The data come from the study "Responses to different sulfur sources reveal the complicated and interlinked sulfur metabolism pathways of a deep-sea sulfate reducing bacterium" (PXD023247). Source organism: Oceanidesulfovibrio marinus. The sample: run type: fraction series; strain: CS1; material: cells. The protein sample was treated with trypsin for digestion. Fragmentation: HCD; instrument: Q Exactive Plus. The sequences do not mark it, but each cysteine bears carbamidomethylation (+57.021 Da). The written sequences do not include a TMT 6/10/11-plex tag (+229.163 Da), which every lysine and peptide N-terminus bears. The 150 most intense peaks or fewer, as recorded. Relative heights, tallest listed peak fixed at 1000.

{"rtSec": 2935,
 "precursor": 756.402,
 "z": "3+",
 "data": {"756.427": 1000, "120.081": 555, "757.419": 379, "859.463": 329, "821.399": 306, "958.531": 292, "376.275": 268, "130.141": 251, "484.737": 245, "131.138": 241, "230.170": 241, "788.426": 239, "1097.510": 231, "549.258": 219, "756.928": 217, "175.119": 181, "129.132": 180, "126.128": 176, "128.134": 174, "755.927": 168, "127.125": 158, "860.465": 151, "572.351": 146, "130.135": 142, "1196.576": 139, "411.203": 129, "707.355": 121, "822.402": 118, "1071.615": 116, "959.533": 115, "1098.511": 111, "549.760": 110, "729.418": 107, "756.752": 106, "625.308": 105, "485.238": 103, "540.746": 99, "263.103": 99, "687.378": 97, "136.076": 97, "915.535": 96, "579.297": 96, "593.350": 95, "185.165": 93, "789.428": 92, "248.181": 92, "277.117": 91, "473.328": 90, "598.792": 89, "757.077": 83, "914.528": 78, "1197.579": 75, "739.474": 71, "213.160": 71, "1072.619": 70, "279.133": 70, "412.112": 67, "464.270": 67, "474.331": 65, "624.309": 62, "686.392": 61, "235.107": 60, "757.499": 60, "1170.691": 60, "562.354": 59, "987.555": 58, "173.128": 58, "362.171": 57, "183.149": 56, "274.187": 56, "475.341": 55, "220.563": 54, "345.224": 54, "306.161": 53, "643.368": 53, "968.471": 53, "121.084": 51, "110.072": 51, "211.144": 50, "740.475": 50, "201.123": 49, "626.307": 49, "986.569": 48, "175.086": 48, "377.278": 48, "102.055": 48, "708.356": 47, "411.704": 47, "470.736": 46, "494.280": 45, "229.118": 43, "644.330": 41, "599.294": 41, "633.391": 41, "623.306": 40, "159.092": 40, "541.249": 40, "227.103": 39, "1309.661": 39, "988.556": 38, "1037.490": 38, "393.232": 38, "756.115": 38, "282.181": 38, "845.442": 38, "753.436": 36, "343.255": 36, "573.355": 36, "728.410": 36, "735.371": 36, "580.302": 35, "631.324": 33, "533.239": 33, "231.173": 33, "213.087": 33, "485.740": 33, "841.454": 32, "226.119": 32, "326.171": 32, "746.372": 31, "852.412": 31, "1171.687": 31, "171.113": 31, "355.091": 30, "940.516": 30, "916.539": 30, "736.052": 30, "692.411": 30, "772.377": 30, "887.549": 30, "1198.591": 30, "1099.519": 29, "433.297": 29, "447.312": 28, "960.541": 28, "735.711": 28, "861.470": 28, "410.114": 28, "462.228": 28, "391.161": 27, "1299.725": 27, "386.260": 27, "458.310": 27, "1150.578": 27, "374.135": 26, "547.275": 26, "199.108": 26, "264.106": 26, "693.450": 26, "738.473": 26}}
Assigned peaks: 120.08 [imm F]; 859.46 [y8]; 821.40 [b5]; 958.53 [y9]; 130.14 [reporter ion]; 131.14 [reporter ion]; 230.17 [cleaved tag]; 788.43 [y7]; 1097.51 [b7]; 175.12 [y1]; 129.13 [reporter ion]; 126.13 [reporter ion]; 128.13 [reporter ion]; 127.13 [reporter ion]; 860.47 [y8 M+1]; 572.35 [y5]; 130.14 [reporter ion]; 1196.58 [b8]; 707.36 [b4]; 822.40 [b5 M+1]; 1071.62 [y10]; 959.53 [y9 M+1]; 1098.51 [b7 M+1]; 687.38 [y6]; 136.08 [imm Y]; 579.30 [b3]; 185.17 [internal-VI-28]; 789.43 [y7 M+1]; 277.12 [internal-FE]; 1197.58 [b8 M+1]; 213.16 [internal-VI]; 1072.62 [y10 M+1]; 464.27 [b2]; 1170.69 [y11]; 274.19 [y2]; 345.22 [y3]; 968.47 [b6]; 121.08 [imm F M+1]; 201.12 [internal-EV-28]; 102.06 [imm E]; 708.36 [b4 M+1]; 229.12 [internal-EV]; 1309.66 [b9]; 393.23 [b1]; 573.36 [y5 M+1]; 580.30 [b3 M+1]; 231.17 [cleaved tag M+1]; 841.45 [y8-18]; 1171.69 [y11 M+1]; 171.11 [internal-VA]; 940.52 [y9-18]; 1198.59 [b8 M+2]; 1099.52 [b7 M+2]; 960.54 [y9 M+2]; 861.47 [y8 M+2]; 391.16 [internal-NFE]; 1299.73 [y12]; 458.31 [y4]
Candidates:
1. YADQNFEVIVATDNLAVR (almost certain)
Calculated mass: 2266.1797 Da
Matched intensity: 49%
Bond coverage: 17 of 17
Observed mass: 2266.184 Da
Order not shown by the fragments: none